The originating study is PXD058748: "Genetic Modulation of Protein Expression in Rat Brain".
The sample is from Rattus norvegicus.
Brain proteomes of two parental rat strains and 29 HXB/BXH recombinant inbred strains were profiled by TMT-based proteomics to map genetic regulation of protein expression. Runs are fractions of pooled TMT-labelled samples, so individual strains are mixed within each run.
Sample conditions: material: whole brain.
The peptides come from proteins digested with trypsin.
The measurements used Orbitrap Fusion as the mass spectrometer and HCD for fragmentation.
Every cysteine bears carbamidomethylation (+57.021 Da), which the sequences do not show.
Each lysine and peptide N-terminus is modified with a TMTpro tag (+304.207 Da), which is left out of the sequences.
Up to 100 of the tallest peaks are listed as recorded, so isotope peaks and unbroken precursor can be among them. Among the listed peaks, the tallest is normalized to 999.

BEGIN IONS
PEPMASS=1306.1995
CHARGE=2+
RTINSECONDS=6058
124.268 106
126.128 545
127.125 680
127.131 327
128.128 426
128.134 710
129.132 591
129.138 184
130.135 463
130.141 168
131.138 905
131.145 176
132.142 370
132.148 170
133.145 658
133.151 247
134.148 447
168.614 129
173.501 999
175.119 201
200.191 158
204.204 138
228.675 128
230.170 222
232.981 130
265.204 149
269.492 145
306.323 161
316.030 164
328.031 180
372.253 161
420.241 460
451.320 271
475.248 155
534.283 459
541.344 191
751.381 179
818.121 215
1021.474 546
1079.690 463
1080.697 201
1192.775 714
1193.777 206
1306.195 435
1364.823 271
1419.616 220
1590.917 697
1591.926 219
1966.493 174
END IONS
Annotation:
- y1, 175.119
- y10, 1079.690
- y11, 1192.775
- y13, 1364.823
- y15, 1590.917
- b1, 420.241
- b2, 534.283
- b7, 1021.474
- b11, 1419.616
- precursor++, 1306.195
- reporter, 126.128
- reporter, 127.125
- reporter, 127.131
- reporter, 128.128
- reporter, 128.134
- reporter, 129.132
- reporter, 129.138
- reporter, 130.135
- reporter, 130.141
- reporter, 131.138
- reporter, 131.145
- reporter, 132.142
- reporter, 132.148
- reporter, 133.145
- reporter, 133.151
- reporter, 134.148
- y10 13C, 1080.697
- y11 13C, 1193.777
- y15 13C, 1591.926
Possible sequences:
* DNLGSDDPEGDIPVLLQAVLAR, 90%
Mods: only the fixed ones
Calculated mass: 2610.3826 Da
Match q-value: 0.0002
Protein match: Nipped-B protein (Nipbl, A0A0G2K0J4)
Protein positions: 81-102
Neutral mass: 2610.384 Da
Order not shown by the fragments: L3-D7, P8-E9, G10-D11, P13-A21